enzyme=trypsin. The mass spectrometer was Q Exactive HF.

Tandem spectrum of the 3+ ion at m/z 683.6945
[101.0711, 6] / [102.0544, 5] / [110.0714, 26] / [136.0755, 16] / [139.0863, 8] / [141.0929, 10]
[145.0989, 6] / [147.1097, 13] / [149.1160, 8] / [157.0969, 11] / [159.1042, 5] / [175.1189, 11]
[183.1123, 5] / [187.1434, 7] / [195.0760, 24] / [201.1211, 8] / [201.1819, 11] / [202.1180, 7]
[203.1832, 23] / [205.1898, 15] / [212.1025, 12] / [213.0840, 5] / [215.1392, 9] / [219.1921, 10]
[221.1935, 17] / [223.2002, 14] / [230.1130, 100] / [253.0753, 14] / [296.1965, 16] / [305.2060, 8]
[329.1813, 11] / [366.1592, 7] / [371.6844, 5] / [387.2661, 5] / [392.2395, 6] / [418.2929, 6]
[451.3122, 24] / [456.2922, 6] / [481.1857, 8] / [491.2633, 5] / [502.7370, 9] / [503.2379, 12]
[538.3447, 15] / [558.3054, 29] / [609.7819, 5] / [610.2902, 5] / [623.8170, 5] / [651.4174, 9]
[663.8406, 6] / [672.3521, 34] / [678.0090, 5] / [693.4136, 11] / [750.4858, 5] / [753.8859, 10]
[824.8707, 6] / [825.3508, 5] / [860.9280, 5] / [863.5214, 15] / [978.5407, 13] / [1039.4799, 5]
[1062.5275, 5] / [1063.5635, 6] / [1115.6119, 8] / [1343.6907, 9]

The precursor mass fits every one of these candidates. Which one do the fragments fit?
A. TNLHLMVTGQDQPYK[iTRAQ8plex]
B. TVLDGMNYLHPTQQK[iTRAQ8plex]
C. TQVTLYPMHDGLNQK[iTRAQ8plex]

C, i.e. TQVTLYPMHDGLNQK[iTRAQ8plex].

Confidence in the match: firm, 99%
Peak annotations: b2 230.11 | y9^2+ 672.35 | y7^2+ 558.31 | imm(H) 110.07 | y1 451.31 | imm(Y) 136.08 | y5 863.52 | y6 978.54 | b2-H2O 212.10 | b3 329.18 | y3 693.41 | y10^2+ 753.89 | y9 1343.69 | TL internal 215.14 | VT internal 201.12 | y7 1115.61 | PMHD internal 481.19 | PMH internal 366.16 | a2 202.12 | TL-CO internal 187.14 | imm(Q) 101.07 | y9-NH3^2+ 663.84 | VT-H2O internal 183.11 | b2-NH3 213.08 | precursor-NH3^3+ 678.01 | y8^2+ 623.82